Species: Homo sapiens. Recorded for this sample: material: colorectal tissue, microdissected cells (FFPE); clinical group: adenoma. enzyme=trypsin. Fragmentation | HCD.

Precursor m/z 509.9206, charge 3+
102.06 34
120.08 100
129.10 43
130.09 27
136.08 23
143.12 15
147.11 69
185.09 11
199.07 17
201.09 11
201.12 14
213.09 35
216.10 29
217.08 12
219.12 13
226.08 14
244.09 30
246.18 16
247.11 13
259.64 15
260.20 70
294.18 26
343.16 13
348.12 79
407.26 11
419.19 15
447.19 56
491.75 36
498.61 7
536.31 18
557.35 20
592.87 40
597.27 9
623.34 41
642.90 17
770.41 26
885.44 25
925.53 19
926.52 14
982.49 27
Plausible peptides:
* AEM[Oxidation]VVPDFSELFK, 0.99
Molecular formula: C70H106N14O22S
Theoretical neutral mass: 1526.7327 Da
Species: Homo sapiens
Precursor neutral mass: 1526.740 Da
Residues the ladder does not order: A1-E2
Peak labels:
120.08: immonium F
348.12: b3
147.11: y1
447.19: b4
129.10: y1-H2O
623.34: y5
491.75: y8++
213.09: int. PD
102.06: immonium E
982.49: y8
130.09: y1-NH3
770.41: y6
294.18: y2
885.44: y7
536.31: y4
199.07: int. SE-H2O
419.19: a4
219.12: int. M[Oxidation]V-CO
247.11: int. M[Oxidation]V
217.08: int. SE
185.09: int. PD-CO
407.26: y3
201.09: b2